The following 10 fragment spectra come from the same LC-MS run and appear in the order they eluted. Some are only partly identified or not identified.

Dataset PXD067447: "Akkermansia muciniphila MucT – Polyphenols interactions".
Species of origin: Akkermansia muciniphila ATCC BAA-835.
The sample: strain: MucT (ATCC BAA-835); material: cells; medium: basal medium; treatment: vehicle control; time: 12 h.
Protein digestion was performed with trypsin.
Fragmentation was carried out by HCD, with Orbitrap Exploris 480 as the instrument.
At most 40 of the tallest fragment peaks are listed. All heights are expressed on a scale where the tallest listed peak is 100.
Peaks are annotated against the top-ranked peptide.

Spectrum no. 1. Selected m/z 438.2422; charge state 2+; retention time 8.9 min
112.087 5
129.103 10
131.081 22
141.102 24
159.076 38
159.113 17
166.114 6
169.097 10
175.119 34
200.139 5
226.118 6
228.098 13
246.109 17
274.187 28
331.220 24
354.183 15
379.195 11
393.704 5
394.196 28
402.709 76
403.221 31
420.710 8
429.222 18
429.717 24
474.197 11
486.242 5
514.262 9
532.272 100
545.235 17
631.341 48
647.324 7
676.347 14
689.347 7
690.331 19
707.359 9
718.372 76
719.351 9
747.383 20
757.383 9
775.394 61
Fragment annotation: 175.12 y1 +R | 676.35 y6 | 747.38 y7 +A | 200.14 b2 +KA | 112.09 Imm-R-NH3
Top candidate: KAGELMAR
Confidence in the match: good, 90%
Likely co-fragmented peptide: TGSVEEVR, charge 2, m/z 438.72; its peaks: 159.08 b2 | 246.11 b3 | 274.19 y2 | 532.27 y4 | 631.34 y5 | 718.37 y6 | 775.39 y7

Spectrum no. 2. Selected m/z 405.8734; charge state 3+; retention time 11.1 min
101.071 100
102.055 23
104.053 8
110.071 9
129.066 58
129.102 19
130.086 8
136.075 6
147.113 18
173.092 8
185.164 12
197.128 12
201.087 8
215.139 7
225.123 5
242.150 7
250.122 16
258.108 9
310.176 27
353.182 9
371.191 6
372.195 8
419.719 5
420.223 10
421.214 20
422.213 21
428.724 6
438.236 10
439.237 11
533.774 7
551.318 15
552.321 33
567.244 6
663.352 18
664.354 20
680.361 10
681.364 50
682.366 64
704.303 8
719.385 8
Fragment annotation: 147.11 y1 +K | 250.12 y2 +C | 567.24 y5 +TTD | 704.30 y6 +H | 129.10 y1-H2O | 130.09 y1-NH3 | 185.16 a2 | 102.06 Imm-E | 110.07 Imm-H
Top candidate: VLEAVHTTDCK
Confidence in the match: good, 90%
Likely co-fragmented peptide: GAEIQYK, charge 2, m/z 404.71; its peaks: 129.07 b2 | 258.11 b3 | 310.18 y2 | 371.19 b4 | 438.24 y3 | 551.32 y4 | 680.36 y5

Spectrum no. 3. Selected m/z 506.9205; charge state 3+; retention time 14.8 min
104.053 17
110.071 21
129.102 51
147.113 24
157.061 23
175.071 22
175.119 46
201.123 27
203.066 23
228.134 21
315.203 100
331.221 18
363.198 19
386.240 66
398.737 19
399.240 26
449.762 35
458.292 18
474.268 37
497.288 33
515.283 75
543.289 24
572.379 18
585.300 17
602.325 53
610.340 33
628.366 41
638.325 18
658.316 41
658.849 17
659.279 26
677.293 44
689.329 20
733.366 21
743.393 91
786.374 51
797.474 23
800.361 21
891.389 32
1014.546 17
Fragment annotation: 175.12 y1 +R | 474.27 y4 +EAV | 602.33 y5 +Q | 733.37 y6 +M | 543.29 b5 | 658.32 b6 +D | 786.37 b7 +Q | 585.30 y5-NH3 | 104.05 Imm-M
Top candidate: SREAVDQMQEAVR
Confidence in the match: good, 90%

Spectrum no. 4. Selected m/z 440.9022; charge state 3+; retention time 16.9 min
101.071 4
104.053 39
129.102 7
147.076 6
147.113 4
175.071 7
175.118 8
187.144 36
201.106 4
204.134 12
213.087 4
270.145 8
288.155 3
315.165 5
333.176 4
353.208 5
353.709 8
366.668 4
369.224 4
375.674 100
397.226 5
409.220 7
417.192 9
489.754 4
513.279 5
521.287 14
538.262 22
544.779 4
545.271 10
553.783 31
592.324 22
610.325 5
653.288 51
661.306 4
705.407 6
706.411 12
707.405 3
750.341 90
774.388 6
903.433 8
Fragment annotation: 147.11 y1 +K | 204.13 y2 +G | 333.18 y3 +E | 489.75 y8^2+ | 553.78 y9^2+ +Q | 610.33 y10^2+ +I | 129.10 y1-H2O | 315.17 y3-H2O | 544.78 y9-H2O^2+ | 545.27 y9-NH3^2+ | 187.14 a2 | 101.07 Imm-Q
Top candidate: TIQDRNFIEGK
Confidence in the match: firm, 99%
Likely co-fragmented peptide: MPDEFSR, charge 2, m/z 441.19; its peaks: 175.12 y1 | 409.22 y3 | 538.26 y4 | 653.29 y5 | 750.34 y6

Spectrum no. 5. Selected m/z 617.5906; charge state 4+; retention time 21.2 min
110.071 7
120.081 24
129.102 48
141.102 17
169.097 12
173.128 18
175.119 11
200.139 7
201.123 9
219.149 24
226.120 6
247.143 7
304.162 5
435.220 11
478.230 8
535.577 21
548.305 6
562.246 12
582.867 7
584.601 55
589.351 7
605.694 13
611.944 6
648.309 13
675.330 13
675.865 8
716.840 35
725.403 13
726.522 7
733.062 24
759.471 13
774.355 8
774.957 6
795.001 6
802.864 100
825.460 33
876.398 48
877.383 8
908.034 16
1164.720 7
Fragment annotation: 175.12 y1 +R | 304.16 y2 +E | 562.25 y4 +EE | 675.33 y5 +L | 733.06 y19^3+ | 247.14 b6-NH3^2+
Top candidate: AAKPAAKEETPKKLSEILEEER
Confidence in the match: tentative, 60%

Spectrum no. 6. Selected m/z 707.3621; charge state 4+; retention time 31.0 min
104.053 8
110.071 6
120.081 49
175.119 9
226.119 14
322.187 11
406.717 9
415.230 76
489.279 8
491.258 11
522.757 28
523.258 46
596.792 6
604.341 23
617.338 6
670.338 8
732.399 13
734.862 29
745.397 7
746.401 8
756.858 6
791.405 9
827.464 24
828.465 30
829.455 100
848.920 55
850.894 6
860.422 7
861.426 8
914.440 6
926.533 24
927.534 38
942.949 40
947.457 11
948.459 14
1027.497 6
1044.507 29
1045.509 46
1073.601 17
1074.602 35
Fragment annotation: 175.12 y1 +R | 491.26 y4 +QST | 604.34 y5 +I | 732.40 y6 +Q | 829.46 y7 +P | 415.23 y7^2+ | 322.19 b3 +ALH | 670.34 b11^2+ | 734.86 b12^2+ +E | 791.41 b13^2+ +L | 848.92 b14^2+ +D | 914.44 b15^2+ +M | 942.95 b16^2+ +G | 406.72 y7-NH3^2+ | 226.12 internal PQ | 104.05 Imm-M | 110.07 Imm-H
Top candidate: ALHYEIQRQAEELDMGIPQIQSTR
Confidence in the match: firm, 99%
Likely co-fragmented peptide: TIDRIIDVFPSDQQSQVR, charge 3, m/z 706.37; its peaks: 489.28 y4 | 617.34 y5 | 745.40 y6 | 827.46 b7 | 860.42 y7 | 926.53 b8 | 947.46 y8 | 1044.51 y9 | 1073.60 b9

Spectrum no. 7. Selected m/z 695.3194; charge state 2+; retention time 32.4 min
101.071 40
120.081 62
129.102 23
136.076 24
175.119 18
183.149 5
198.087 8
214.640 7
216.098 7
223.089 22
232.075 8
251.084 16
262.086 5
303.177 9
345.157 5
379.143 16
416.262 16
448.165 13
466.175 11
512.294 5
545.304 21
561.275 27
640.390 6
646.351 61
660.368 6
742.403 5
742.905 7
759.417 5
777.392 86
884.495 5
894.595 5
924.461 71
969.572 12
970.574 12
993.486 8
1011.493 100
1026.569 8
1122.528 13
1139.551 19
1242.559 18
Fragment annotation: 175.12 y1 +R | 303.18 y2 +Q | 416.26 y3 +L | 545.30 y4 +E | 646.35 y5 +T | 777.39 y6 +M | 924.46 y7 +F | 1011.49 y8 +S | 1139.55 y9 +Q | 1242.56 y10 +C | 251.08 b2 +FC | 379.14 b3 +Q | 466.18 b4 +S | 993.49 y8-H2O | 1122.53 y9-NH3 | 561.28 y9-H2O^2+ | 448.17 b4-H2O | 223.09 a2 | 198.09 internal QS-H2O | 216.10 internal QS | 232.08 internal CQ | 101.07 Imm-Q | 120.08 Imm-F
Top candidate: FCQSFMTELQR
Confidence in the match: firm, 99%

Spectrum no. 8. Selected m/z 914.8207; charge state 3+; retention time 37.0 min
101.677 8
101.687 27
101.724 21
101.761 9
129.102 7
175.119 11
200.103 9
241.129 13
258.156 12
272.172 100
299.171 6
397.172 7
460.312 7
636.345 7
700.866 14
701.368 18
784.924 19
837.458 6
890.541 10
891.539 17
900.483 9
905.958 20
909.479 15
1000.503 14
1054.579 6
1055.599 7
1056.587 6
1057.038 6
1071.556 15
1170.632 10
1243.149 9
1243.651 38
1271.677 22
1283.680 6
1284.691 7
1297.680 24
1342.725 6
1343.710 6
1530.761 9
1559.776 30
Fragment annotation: 175.12 y1 +R | 1271.68 y10 | 636.35 y10^2+ | 700.87 y11^2+ +E | 1243.15 y21^2+ | 258.16 b2 +TR | 1342.73 b12 | 241.13 b2-NH3 | 701.37 y11^2+ M+1
Top candidate: TRPYILGPAFPEEREEIVLNGWR
Confidence in the match: tentative, 60%

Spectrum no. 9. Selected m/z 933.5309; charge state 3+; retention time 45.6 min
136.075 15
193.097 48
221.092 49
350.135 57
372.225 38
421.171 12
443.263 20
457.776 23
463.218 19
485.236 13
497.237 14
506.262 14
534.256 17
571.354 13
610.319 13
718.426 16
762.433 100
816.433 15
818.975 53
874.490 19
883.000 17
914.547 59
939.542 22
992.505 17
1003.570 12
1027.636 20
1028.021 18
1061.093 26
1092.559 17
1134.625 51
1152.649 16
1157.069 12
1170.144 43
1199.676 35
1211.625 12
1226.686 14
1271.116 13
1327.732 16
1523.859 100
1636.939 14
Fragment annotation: nothing assigned
Top candidate: LREGLGIPVGIIHSSLGGSEIAAWLPR
Confidence in the match: speculative, 30%
Other candidates: LREGLGIPVGIIHSSLGGSEIAAWIPR (speculative, 30%)
The sequence fits with Ile and with Leu.
Likely co-fragmented peptide: GYELAFDQLQLPVQGDLPVFKAPAGK, charge 3, m/z 934.51; its peaks: 221.09 b2 | 350.14 b3 | 372.23 y4 | 443.26 y5 | 463.22 b4 | 534.26 b5 | 571.35 y6 | 718.43 y7 | 914.55 y9 | 1027.64 y10 | 1199.68 y12 | 1327.73 y13 | 1523.86 y15 | 1636.94 y16

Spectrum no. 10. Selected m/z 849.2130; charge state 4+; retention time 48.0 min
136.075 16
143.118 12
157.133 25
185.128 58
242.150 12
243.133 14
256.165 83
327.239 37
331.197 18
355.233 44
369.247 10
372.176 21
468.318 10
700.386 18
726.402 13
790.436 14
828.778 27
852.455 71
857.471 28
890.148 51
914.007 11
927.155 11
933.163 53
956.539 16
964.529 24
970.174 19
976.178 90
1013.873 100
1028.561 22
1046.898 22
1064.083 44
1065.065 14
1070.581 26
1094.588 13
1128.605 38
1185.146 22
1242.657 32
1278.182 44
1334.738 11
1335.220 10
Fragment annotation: 700.39 y12^2+ | 914.01 y16^2+ | 964.53 y17^2+ +T | 1028.56 y18^2+ +Q | 1064.08 y19^2+ +A | 1128.61 y20^2+ +E | 1185.15 y21^2+ +L | 790.44 y21^3+ | 1242.66 y22^2+ +D | 828.78 y22^3+ | 1278.18 y23^2+ +A | 852.46 y23^3+ | 1334.74 y24^2+ +I | 890.15 y24^3+ | 933.16 y25^3+ +E | 976.18 y26^3+ +E | 1013.87 y27^3+ +L | 1046.90 y28^3+ +V | 1070.58 y29^3+ +A | 185.13 b2 +LA | 256.17 b3 +A | 355.23 b4 +V | 468.32 b5 +L | 726.40 b7 +EE | 157.13 a2 | 327.24 a4 | 242.15 internal AAV | 243.13 internal LE | 372.18 internal LEE
Top candidate: LAAVLEEIADLEAQTAKLDALRAEAEELKNR
Confidence in the match: firm, 99%
Likely co-fragmented peptide: ALALSLAESPECAGYLVGENILSPK, charge 3, m/z 849.11; its peaks: 331.20 y3 | 369.25 b4 | 857.47 y8 | 956.54 y9